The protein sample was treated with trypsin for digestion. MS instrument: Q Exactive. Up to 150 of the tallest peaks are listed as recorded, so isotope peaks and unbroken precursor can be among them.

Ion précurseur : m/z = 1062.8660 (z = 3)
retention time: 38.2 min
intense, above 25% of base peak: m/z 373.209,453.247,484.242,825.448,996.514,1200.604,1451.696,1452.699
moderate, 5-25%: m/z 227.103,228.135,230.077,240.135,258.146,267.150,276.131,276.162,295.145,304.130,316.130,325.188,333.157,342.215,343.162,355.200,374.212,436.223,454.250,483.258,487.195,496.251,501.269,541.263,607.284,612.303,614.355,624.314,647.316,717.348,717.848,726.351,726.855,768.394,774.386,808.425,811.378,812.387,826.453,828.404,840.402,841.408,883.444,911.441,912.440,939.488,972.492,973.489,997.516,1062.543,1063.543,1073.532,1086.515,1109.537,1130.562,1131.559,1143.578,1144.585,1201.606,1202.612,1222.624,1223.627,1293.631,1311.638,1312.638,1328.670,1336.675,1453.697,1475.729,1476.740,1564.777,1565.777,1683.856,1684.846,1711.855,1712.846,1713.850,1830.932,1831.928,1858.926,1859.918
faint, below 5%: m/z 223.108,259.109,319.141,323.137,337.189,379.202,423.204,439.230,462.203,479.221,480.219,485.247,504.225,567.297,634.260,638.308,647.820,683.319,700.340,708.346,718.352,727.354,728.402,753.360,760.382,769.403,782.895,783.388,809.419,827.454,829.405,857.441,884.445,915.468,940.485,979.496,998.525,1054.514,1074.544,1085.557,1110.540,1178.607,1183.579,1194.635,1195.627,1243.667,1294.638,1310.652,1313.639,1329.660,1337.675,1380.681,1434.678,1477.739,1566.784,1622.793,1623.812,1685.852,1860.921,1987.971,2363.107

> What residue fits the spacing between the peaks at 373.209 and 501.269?
With a residue mass of 128.059, glutamine (Q) matches the gap of 128.060.

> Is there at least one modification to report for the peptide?
The answer is no.

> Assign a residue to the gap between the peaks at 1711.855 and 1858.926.
Delta = 147.071; match: phenylalanine (F) (residue mass 147.068).

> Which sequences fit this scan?
ASYGTGFRAPTLNDLFFQGFGNPNLQPEK 99%

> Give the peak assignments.
373.209	y3+
501.269	y4+
614.355	y5+
728.402	y6+
825.448	y7+
939.488	y8+
996.514	y9+
1143.578	y10+
1200.604	y11+
1328.670	y12+
1475.729	y13+
1622.793	y14+
840.402	b8+
911.441	b9+
1109.537	b11+
1222.624	b12+
1336.675	b13+
1451.696	b14+
726.351	b14++
1564.777	b15+
782.895	b15++
1711.855	b16+
1858.926	b17+
258.146	y2-H2O+
355.200	y3-H2O+
483.258	y4-H2O+
484.242	y4-NH3+
808.425	y7-NH3+
979.496	y9-NH3+
1183.579	y11-NH3+
1310.652	y12-H2O+
1311.638	y12-NH3+
304.130	b3-H2O+
462.203	b5-H2O+
1434.678	b14-NH3+
717.348	b14-H2O++
774.386	b15-NH3++
883.444	a9+
1194.635	a12+
1683.856	a16+
1830.932	a17+
227.103	internal-PE
228.135	internal-LN
230.077	internal-ND
267.150	internal-FF-CO
295.145	internal-FF
319.141	internal-FGN
325.188	internal-PNL
333.157	internal-FQG
343.162	internal-LND
423.204	internal-FFQ
439.230	internal-NPNL
453.247	internal-PNLQ
541.263	internal-PTLND
374.212	y3+ isotope
454.250	internal-PNLQ isotope
485.247	y4-NH3+ isotope
717.848	b14-H2O++ isotope
718.352	b14-H2O++ 2nd isotope
726.855	b14++ isotope
727.354	b14++ 2nd isotope
826.453	y7+ isotope
827.454	y7+ 2nd isotope
841.408	b8+ isotope
884.445	a9+ isotope
912.440	b9+ isotope
940.485	y8+ isotope
997.516	y9+ isotope
998.525	y9+ 2nd isotope
1110.540	b11+ isotope
1144.585	y10+ isotope
1201.606	y11+ isotope
1202.612	y11+ 2nd isotope
1223.627	b12+ isotope
1312.638	y12-NH3+ isotope
1313.639	y12-NH3+ 2nd isotope
1337.675	b13+ isotope
1452.699	b14+ isotope
1453.697	b14+ 2nd isotope
1476.740	y13+ isotope
1477.739	y13+ 2nd isotope
1565.777	b15+ isotope
1566.784	b15+ 2nd isotope
1684.846	a16+ isotope
1685.852	a16+ 2nd isotope
1712.846	b16+ isotope
1713.850	b16+ 2nd isotope
1831.928	a17+ isotope
1859.918	b17+ isotope
1860.921	b17+ 2nd isotope

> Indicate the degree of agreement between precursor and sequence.
The expected m/z is 1062.8596, making the error +6.0 ppm.

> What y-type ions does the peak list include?
y3, y4, y5, y6, y7, y8, y9, y10, y11, y12, y13 and y14.